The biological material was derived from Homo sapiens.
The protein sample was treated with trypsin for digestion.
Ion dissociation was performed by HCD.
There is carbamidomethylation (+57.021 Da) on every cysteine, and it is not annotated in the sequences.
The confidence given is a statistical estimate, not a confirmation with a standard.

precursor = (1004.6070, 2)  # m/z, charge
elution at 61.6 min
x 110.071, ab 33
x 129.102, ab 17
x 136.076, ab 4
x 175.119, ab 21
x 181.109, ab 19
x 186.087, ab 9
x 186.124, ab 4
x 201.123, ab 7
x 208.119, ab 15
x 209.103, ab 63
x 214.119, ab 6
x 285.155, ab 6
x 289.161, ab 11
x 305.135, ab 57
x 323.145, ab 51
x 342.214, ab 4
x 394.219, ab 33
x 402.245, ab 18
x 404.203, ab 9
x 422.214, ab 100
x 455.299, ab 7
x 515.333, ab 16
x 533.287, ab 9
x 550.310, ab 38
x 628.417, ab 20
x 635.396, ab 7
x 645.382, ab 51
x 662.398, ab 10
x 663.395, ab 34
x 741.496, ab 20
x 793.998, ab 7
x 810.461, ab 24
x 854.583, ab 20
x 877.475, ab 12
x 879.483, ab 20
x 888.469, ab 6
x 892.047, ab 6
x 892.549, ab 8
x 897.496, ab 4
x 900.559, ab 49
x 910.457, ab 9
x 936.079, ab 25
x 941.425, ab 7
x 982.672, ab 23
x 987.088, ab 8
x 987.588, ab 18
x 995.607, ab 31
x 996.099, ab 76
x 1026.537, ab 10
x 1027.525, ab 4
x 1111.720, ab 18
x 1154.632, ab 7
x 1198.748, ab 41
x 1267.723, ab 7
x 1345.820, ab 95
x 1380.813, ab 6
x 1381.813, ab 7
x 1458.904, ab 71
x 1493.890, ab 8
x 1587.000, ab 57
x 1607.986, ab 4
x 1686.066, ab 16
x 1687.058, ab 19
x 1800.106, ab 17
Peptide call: HANVKIFSEKLLLLLNR
Estimated probability: 0.99
Molecular formula: C93H158N26O23
Backbone bonds with an ion: 16 of 16
Protein's organism: Homo sapiens
Order not fixed by the main ion series: none
Explained peaks:
* 110.071 = H immonium
* 175.119 = y1+
* 181.109 = a2+
* 186.087 = int(AN)
* 186.124 = int(NV-CO)
* 209.103 = b2+
* 214.119 = int(NV)
* 285.155 = int(ANV)
* 289.161 = y2+
* 305.135 = b3-H2O+
* 323.145 = b3+
* 342.214 = int(NVK)
* 394.219 = a4+
* 402.245 = y3+
* 404.203 = b4-H2O+
* 422.214 = b4+
* 455.299 = int(NVKI)
* 515.333 = y4+
* 533.287 = b5-NH3+
* 550.310 = b5+
* 628.417 = y5+
* 635.396 = a6+
* 645.382 = b6-H2O+
* 663.395 = b6+
* 741.496 = y6+
* 793.998 = y13++
* 810.461 = b7+
* 854.583 = y7+
* 879.483 = b8-H2O+
* 892.047 = y15-NH3++
* 892.549 = y15-NH3++ isotope
* 897.496 = b8+
* 900.559 = y15++
* 936.079 = y16++
* 982.672 = y8+
* 995.607 = precursor-H2O++
* 996.099 = precursor-NH3++
* 1026.537 = b9+
* 1111.720 = y9+
* 1154.632 = b10+
* 1198.748 = y10+
* 1267.723 = b11+
* 1345.820 = y11+
* 1380.813 = b12+
* 1381.813 = b12+ isotope
* 1458.904 = y12+
* 1493.890 = b13+
* 1587.000 = y13+
* 1686.066 = y14+
* 1687.058 = y14+ isotope
* 1800.106 = y15+